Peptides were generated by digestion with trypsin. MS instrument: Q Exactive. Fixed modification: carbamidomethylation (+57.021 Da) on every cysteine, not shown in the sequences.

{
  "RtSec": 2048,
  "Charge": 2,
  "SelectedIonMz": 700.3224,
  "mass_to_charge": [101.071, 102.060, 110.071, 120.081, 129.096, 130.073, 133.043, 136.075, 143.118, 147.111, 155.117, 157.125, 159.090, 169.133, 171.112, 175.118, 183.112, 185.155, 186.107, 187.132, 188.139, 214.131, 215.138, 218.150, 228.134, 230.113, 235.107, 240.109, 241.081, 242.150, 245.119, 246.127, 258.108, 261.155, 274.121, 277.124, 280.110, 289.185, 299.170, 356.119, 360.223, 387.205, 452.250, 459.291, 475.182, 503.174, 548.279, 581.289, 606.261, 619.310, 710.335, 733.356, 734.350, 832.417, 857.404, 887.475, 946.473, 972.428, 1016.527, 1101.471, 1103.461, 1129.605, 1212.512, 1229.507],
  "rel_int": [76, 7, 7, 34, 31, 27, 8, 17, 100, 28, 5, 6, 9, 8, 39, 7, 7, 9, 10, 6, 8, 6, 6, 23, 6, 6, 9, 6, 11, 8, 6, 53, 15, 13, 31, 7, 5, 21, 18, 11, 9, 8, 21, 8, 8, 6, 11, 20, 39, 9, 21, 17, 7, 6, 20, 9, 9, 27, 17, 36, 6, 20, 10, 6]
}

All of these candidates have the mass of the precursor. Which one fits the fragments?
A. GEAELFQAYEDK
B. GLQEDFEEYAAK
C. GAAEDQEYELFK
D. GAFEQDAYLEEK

B, which is GLQEDFEEYAAK. Matched b and y fragment ions: 2 for A, 11 for B, 1 for C and 1 for D.

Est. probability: 99%
Annotated peaks: 147.111 [y1]; 218.150 [y2]; 289.185 [y3]; 452.250 [y4]; 581.289 [y5]; 710.335 [y6]; 857.404 [y7]; 972.428 [y8]; 1101.471 [y9]; 171.112 [b2]; 299.170 [b3]; 1212.512 [y10-NH3]; 606.261 [y10-H2O(2+)]; 143.118 [a2]; 230.113 [int(QE-CO)]; 235.107 [int(YA)]; 242.150 [int(LQ)]; 258.108 [int(QE)]; 101.071 [imm. Q]; 120.081 [imm. F]; 136.075 [imm. Y]